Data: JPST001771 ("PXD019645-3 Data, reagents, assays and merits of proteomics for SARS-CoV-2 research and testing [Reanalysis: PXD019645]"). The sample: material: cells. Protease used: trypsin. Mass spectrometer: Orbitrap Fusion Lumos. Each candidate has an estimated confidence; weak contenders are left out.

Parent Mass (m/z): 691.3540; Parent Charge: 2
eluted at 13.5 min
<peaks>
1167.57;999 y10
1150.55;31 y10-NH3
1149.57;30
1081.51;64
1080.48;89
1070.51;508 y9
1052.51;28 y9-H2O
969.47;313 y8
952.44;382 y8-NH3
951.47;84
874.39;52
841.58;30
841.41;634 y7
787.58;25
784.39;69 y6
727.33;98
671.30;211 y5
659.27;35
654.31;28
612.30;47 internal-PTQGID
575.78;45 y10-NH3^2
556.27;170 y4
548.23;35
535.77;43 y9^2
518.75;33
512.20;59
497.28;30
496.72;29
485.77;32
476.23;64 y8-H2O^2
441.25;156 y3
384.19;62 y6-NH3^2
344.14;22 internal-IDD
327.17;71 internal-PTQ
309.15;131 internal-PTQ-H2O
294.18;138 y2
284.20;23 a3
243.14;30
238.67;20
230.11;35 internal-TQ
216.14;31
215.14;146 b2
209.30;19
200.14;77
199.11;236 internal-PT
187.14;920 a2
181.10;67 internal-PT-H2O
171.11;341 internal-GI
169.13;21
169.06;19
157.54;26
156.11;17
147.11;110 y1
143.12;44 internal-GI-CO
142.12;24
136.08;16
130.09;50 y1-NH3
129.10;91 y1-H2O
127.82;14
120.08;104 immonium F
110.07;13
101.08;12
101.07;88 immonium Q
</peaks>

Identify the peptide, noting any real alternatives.
TLPTQGIDDFFK (0.99)

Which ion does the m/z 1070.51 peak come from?
The ion observed at m/z 1070.51 is y9. It represents the last 9 residues (TQGIDDFFK), charge 1+.

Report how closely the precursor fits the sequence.
From the calculated m/z, 691.3535, an error of +0.7 ppm follows.

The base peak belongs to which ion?
The peak at m/z 1167.57 belongs to y10, i.e. the last 10 residues (PTQGIDDFFK), charge 1+.

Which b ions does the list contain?
b2.